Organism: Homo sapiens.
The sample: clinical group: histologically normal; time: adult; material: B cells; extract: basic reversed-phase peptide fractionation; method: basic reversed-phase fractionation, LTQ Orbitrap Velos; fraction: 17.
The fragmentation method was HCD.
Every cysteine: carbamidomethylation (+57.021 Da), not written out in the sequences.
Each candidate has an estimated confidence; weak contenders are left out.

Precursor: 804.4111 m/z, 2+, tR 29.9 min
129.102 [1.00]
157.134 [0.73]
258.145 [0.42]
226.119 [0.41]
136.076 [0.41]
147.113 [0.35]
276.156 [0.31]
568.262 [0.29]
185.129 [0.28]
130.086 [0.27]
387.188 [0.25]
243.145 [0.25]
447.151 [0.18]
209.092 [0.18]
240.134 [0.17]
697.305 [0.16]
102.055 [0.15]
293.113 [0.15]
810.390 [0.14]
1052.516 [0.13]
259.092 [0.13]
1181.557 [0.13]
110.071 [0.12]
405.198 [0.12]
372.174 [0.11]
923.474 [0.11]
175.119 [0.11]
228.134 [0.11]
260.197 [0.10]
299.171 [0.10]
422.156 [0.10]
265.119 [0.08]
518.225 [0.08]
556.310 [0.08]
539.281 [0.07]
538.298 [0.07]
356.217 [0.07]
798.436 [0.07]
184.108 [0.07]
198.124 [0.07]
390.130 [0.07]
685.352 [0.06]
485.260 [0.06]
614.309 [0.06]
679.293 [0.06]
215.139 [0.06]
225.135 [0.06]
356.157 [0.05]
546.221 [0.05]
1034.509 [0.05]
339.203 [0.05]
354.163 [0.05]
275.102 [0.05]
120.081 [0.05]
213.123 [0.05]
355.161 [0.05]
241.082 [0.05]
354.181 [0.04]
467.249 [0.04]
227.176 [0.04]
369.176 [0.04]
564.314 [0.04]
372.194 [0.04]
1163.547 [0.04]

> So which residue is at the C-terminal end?
Lysine, written K.

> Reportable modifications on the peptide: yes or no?
None to report.

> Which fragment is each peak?
147.11 -> y1 +K; 276.16 -> y2 +E; 405.20 -> y3 +E; 568.26 -> y4 +Y; 697.31 -> y5 +E; 810.39 -> y6 +L; 923.47 -> y7 +L; 1052.52 -> y8 +E; 1181.56 -> y9 +E; 185.13 -> b2 +AL; 299.17 -> b3 +N; 556.31 -> b5 +KE; 685.35 -> b6 +E; 798.44 -> b7 +L; 129.10 -> y1-18; 130.09 -> y1-17; 258.15 -> y2-18; 387.19 -> y3-18; 679.29 -> y5-18; 1034.51 -> y8-18; 1163.55 -> y9-18; 538.30 -> b5-18; 539.28 -> b5-17; 157.13 -> a2; 227.18 -> LL internal; 228.13 -> LN internal; 241.08 -> EE-18 internal; 243.15 -> NK internal; 259.09 -> EE internal; 265.12 -> EY-28 internal; 275.10 -> EY-18 internal; 293.11 -> EY internal; 354.16 -> EEL-18 internal; 356.22 -> ELL internal; 372.17 -> EEL internal; 422.16 -> EYE internal; 485.26 -> EELL internal; 102.06 -> immonium E; 136.08 -> immonium Y

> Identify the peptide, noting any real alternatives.
ALNKEELLEYEEK
Conf.: almost certain, 99%
Other possibilities: nothing close

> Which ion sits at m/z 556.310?
m/z 556.310, ion b5, the first 5 residues (ALNKE), charge 1+.

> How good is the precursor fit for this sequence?
The calculated m/z equals 804.4118; accordingly, the error equals -0.9 ppm.

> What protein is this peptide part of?
Ubiquitin carboxyl-terminal hydrolase 5 (USP5, P45974), residues 496 to 508.